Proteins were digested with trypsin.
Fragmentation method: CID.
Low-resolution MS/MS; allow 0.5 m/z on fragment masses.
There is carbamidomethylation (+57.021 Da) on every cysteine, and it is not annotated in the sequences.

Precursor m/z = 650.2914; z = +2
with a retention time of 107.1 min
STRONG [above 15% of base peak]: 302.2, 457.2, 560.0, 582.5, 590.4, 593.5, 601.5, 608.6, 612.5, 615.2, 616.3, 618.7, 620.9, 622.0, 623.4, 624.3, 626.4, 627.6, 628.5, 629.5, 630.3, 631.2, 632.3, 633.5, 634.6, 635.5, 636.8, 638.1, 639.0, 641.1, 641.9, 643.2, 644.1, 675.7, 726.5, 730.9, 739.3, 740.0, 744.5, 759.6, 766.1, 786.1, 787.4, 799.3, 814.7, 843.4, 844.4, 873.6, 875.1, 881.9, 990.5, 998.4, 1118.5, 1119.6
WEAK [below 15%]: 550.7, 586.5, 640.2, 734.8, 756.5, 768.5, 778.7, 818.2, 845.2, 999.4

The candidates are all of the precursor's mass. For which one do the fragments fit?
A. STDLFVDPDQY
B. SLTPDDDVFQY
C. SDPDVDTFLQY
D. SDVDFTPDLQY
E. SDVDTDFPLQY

The answer is SLTPDDDVFQY, option B.

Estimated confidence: 99%
Labelled peaks: 641.1 [parent-H2O^2], 1118.5 [b10], 843.4 [b8], 998.4 [y8], 457.2 [y3], 990.5 [b9], 302.2 [b3], 844.4 [b8 M+1], 1119.6 [b10 M+1], 999.4 [y8 M+1]